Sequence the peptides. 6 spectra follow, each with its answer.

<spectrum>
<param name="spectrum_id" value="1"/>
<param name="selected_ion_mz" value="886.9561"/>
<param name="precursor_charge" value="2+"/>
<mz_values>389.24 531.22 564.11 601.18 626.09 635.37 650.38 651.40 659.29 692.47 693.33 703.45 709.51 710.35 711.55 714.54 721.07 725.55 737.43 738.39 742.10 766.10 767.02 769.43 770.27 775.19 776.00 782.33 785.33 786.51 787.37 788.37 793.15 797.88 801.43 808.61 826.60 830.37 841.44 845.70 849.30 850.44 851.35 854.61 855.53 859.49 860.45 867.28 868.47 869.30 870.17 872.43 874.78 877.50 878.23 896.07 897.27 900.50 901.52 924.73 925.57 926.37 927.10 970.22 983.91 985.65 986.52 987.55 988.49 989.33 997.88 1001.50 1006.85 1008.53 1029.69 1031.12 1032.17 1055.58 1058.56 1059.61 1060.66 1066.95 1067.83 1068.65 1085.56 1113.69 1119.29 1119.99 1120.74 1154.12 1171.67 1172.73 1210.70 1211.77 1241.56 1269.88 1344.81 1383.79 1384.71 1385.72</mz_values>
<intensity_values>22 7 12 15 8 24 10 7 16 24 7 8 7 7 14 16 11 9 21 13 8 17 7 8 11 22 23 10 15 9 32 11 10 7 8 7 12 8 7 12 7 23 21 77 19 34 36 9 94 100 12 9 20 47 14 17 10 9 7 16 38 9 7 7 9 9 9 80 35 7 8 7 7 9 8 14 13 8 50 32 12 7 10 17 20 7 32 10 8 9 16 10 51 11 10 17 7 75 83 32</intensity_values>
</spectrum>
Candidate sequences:
#1 LGAM(+15.99)PDIASLQQQVER with an M+1 precursor (firm, 99%)
Fragment ions: 389.24 [b4] | 531.22 [y4] | 601.18 [b6] | 659.29 [y5] | 692.47 [y12 2+] | 766.10 [y13 2+] | 769.43 [y6-H2O] | 785.33 [b8] | 786.51 [b8 13C] | 787.37 [y6] | 788.37 [y6 13C] | 801.43 [y14 2+] | 872.43 [b9] | 877.50 [prec-H2O 2+] | 900.50 [y7] | 901.52 [y7 13C] | 985.65 [b10] | 987.55 [y8] | 988.49 [y8 13C] | 1058.56 [y9] | 1059.61 [y9 13C] | 1113.69 [b11] | 1171.67 [y10] | 1172.73 [y10 13C] | 1241.56 [b12] | 1383.79 [y12]

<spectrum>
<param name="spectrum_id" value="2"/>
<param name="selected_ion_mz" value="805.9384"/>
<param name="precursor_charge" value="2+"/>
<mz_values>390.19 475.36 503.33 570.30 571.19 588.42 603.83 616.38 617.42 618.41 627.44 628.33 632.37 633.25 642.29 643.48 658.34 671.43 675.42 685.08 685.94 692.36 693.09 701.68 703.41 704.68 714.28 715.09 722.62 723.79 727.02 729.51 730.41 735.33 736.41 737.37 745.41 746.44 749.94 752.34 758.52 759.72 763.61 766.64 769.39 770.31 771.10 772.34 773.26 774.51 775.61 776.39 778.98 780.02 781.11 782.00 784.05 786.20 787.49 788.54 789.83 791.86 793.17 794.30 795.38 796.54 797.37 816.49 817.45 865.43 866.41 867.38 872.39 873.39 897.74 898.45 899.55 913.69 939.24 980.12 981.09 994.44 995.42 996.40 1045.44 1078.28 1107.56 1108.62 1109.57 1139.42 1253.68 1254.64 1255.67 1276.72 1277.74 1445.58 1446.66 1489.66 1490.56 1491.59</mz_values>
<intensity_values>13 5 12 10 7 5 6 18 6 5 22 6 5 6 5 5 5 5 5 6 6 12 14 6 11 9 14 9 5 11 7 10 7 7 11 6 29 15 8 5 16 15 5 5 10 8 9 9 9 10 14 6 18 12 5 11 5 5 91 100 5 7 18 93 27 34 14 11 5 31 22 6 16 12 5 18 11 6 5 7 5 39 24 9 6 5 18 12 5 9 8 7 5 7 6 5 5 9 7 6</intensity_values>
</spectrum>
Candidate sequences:
#1 LLYLLEAPEYVMR with an M+1 precursor (firm, 99%)
Fragment ions: 390.19 [b3] | 475.36 [a4] | 503.33 [b4] | 588.42 [a5] | 616.38 [b5] | 617.42 [b5 13C] | 692.36 [y11 2+] | 745.41 [b6] | 746.44 [b6 13C] | 794.30 [y6] | 795.38 [y6 13C] | 796.54 [prec-H2O 2+] | 816.49 [b7] | 817.45 [b7 13C] | 865.43 [y7] | 866.41 [y7 13C] | 994.44 [y8] | 995.42 [y8 13C] | 1107.56 [y9] | 1108.62 [y9 13C] | 1276.72 [a11]

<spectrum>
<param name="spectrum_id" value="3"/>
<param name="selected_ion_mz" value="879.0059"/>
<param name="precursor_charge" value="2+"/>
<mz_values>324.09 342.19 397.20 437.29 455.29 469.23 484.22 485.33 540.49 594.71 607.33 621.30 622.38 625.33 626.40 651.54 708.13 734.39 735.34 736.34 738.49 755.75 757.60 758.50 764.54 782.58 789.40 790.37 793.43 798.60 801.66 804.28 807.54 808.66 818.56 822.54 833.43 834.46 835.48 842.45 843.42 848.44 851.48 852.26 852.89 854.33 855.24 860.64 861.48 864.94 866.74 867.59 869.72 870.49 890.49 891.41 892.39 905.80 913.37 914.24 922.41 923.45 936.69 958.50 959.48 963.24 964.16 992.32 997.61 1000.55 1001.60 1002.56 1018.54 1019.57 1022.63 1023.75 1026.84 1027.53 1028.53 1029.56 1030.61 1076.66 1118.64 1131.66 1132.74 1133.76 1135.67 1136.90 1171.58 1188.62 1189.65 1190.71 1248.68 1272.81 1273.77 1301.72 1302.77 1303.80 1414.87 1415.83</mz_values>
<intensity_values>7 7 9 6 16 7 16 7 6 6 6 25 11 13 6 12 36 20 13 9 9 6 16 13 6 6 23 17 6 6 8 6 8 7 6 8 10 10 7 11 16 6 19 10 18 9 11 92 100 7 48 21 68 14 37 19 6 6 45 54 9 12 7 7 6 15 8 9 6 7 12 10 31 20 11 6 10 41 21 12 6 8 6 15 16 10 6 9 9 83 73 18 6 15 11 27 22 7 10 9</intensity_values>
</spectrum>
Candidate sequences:
#1 ELVLLGLQGVLHSSYK with an M+1 precursor (firm, 99%)
Fragment ions: 324.09 [b3-H2O] | 342.19 [b3] | 397.20 [y3] | 437.29 [b4-H2O] | 455.29 [b4] | 484.22 [y4] | 485.33 [y4 13C] | 540.49 [a5] | 607.33 [b6-H2O] | 621.30 [y5] | 622.38 [y5 13C] | 625.33 [b6] | 626.40 [b6 13C] | 651.54 [y12 2+] | 708.13 [y13 2+] | 734.39 [y6] | 738.49 [b7] | 757.60 [y14 2+] | 833.43 [y7] | 848.44 [b8-H2O] | 869.72 [prec-H2O 2+] | 890.49 [y8] | 891.41 [y8 13C] | 923.45 [b9] | 1000.55 [y9-H2O] | 1018.54 [y9] | 1019.57 [y9 13C] | 1022.63 [b10] | 1023.75 [b10 13C] | 1118.64 [b11-NH3] | 1131.66 [y10] | 1135.67 [b11] | 1171.58 [y11-NH3] | 1188.62 [y11] | 1189.65 [y11 13C] | 1272.81 [b12] | 1273.77 [b12 13C] | 1301.72 [y12] | 1302.77 [y12 13C] | 1414.87 [y13] | 1415.83 [y13 13C]

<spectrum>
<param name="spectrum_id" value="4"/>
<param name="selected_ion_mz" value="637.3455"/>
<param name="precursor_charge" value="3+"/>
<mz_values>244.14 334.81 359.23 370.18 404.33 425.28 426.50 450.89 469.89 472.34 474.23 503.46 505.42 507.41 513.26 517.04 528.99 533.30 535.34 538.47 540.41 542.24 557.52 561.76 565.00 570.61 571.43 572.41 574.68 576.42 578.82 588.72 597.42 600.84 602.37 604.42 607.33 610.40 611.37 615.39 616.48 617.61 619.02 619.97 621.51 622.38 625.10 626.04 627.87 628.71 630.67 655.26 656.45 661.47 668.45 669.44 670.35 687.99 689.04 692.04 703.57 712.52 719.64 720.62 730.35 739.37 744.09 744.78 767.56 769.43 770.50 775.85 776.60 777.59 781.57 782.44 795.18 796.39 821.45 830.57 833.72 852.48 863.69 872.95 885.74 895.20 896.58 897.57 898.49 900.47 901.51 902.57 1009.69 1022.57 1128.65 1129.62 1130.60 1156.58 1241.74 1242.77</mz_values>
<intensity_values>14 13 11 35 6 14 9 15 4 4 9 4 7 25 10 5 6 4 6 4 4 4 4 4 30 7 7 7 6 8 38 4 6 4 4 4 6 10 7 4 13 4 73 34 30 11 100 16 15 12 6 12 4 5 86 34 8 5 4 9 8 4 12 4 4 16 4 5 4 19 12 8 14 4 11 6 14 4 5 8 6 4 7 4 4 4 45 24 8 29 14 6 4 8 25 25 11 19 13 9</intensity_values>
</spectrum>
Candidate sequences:
#1 TPPM(+15.99)VLNMLDLPVLDPK with an M+1 precursor (firm, 98%)
Fragment ions: 244.14 [y2] | 334.81 [y6 2+] | 359.23 [y3] | 425.28 [b4-H2O] | 450.89 [b8 2+] | 472.34 [y4] | 505.42 [y9 2+] | 507.41 [b9 2+] | 542.24 [b5] | 565.00 [b10 2+] | 571.43 [y5] | 619.02 [y11-H2O 2+] | 621.51 [b11 2+] | 627.87 [y11 2+] | 655.26 [b6] | 656.45 [b6 13C] | 668.45 [y6] | 669.44 [y6 13C] | 719.64 [b13 2+] | 769.43 [b7] | 770.50 [b7 13C] | 781.57 [y7] | 782.44 [y7 13C] | 896.58 [y8] | 897.57 [y8 13C] | 900.47 [b8] | 901.51 [b8 13C] | 1009.69 [y9] | 1128.65 [b10] | 1241.74 [b11] | 1242.77 [b11 13C]

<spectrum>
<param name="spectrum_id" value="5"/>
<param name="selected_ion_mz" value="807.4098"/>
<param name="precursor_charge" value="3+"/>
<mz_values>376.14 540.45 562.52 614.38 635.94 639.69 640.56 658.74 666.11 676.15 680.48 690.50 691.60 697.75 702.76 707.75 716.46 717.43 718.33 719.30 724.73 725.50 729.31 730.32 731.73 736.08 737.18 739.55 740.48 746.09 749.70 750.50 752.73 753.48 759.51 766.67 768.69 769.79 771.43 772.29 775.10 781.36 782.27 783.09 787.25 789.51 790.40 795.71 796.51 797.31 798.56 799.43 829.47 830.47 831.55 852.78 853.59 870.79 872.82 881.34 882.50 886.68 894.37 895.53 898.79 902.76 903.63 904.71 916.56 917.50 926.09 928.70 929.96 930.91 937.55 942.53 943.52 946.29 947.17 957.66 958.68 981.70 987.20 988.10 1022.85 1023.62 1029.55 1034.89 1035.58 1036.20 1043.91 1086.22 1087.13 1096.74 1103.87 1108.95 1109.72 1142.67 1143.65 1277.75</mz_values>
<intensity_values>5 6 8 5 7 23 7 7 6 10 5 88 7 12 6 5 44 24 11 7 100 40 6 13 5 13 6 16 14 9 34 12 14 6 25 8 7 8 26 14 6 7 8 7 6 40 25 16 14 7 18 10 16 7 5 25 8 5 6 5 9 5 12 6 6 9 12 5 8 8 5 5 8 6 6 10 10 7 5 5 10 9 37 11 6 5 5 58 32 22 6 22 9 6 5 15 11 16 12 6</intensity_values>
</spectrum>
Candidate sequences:
#1 DVDQASGKDLLPTHLLPGADGDGK with an M+1 precursor (firm, 98%)
Fragment ions: 376.14 [y4] | 562.52 [y6] | 639.69 [y13 2+] | 697.75 [y21 3+] | 716.46 [y8] | 717.43 [y8 13C] | 736.08 [y22 3+] | 739.55 [b14 2+ or b22 3+] | 752.73 [y15 2+] | 829.47 [y9] | 830.47 [y9 13C] | 852.78 [b16 2+] | 902.76 [y18 2+] | 916.56 [b9] | 942.53 [y10] | 946.29 [y19 2+] | 981.70 [y20 2+] | 1029.55 [b10] | 1108.95 [b22 2+] | 1142.67 [b11] | 1143.65 [b11 13C] | 1277.75 [y13]

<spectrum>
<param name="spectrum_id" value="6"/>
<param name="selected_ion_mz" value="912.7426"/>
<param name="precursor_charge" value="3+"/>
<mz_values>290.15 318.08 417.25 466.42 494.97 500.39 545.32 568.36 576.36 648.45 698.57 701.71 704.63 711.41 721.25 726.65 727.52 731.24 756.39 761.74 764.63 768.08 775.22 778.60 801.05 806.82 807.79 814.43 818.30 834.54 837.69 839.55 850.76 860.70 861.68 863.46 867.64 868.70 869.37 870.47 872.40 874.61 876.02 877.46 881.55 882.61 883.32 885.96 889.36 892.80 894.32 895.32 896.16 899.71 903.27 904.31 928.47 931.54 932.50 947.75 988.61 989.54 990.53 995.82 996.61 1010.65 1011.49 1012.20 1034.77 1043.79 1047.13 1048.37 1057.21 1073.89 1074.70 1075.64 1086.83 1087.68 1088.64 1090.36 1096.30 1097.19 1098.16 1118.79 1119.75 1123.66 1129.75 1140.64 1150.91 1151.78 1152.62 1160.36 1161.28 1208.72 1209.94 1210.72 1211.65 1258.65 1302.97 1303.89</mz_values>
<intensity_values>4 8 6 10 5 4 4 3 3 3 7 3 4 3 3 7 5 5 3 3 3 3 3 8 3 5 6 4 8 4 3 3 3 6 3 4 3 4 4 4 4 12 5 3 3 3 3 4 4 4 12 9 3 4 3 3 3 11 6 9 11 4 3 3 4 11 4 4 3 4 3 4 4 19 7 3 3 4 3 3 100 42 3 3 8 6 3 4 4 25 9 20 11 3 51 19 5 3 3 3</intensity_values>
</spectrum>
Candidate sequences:
#1 MWVQPAESHGGPYSGYGPGGGYGGGGPR with an M+1 precursor (firm, 99%)
Fragment ions: 318.08 [b2] | 417.25 [b3] | 466.42 [y11 2+] | 500.39 [y6] | 545.32 [b4] | 834.54 [y10] | 874.61 [b16 2+] | 894.32 [b17-H2O 2+ or b17-NH3 2+] | 931.54 [y11] | 932.50 [y11 13C] | 947.75 [y21 2+] | 988.61 [y12] | 989.54 [y12 13C] | 1096.30 [y24 2+] | 1123.66 [b10] | 1151.78 [y13 or y25-NH3 2+] | 1160.36 [y25 2+] | 1208.72 [y14] | 1209.94 [y26 2+]

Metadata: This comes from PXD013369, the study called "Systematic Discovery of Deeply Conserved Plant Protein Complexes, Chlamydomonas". The sample material stems from Chlamydomonas reinhardtii. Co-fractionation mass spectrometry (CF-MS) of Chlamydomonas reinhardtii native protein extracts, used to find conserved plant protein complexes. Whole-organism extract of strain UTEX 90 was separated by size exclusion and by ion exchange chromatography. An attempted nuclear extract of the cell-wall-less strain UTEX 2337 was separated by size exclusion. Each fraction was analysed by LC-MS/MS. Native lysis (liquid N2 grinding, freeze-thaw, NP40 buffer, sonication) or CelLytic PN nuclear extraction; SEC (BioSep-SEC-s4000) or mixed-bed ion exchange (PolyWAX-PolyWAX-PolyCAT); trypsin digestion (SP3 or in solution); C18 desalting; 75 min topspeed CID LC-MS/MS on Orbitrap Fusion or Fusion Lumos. The proteins underwent trypsin digestion. The fragment scans are low resolution (about ±0.5 m/z).